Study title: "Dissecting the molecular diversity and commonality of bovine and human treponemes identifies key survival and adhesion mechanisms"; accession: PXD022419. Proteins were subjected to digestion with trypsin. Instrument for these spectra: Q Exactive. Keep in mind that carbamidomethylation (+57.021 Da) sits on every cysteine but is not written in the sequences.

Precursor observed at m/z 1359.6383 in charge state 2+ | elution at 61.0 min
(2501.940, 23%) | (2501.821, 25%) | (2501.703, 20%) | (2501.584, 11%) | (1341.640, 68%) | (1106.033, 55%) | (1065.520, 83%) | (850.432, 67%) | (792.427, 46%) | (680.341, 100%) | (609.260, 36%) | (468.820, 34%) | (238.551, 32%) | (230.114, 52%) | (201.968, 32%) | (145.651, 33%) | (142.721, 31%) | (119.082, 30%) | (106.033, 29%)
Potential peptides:
1. TQDDSGQTVGGPAYYISQGLGNSGFAK, 60%
Ion assignments: b2 = 230.114; y7 = 680.341; y9 = 850.432; y11 = 1065.520